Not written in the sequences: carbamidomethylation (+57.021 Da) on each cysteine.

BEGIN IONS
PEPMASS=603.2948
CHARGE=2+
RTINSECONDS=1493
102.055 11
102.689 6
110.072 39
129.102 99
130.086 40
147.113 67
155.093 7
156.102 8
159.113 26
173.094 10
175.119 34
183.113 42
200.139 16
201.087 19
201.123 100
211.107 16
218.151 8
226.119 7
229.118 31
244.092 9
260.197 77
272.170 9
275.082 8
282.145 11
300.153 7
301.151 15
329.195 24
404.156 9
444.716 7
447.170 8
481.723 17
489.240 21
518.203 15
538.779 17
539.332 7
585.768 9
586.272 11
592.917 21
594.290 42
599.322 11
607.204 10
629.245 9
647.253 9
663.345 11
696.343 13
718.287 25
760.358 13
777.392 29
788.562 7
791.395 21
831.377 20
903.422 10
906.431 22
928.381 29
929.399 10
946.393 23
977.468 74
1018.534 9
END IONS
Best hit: EVAENCKDIK
Posterior probability: 99%
Not ruled out: none close
From protein: Isocitrate dehydrogenase [NAD] subunit alpha, mitochondrial (Idh3a, Q9D6R2) | Location: 217-226 | Protein's organism: Mus musculus | Measured neutral mass: 1204.575 Da | Stretches of unproven order: C6-K7
Assigned peaks: 102.055 = a1, 129.102 = y1-H2O, 130.086 = y1-NH3, 147.113 = y1, 173.094 = internal-AE-CO, 201.087 = internal-AE, 201.123 = a2, 211.107 = b2-H2O, 229.118 = b2, 244.092 = internal-EN, 260.197 = y2, 275.082 = internal-NC, 282.145 = b3-H2O, 300.153 = b3, 404.156 = internal-CKD, 444.716 = y7-H2O^2, 489.240 = y8^2, 518.203 = internal-NCKD, 538.779 = y9^2, 594.290 = p-H2O^2, 663.345 = y5, 760.358 = y6-NH3, 777.392 = y6, 831.377 = b7, 906.431 = y7, 928.381 = b8-H2O, 946.393 = b8, 977.468 = y8

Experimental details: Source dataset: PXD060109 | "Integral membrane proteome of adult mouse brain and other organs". The sample under study is from Mus musculus. The digest was prepared with trypsin.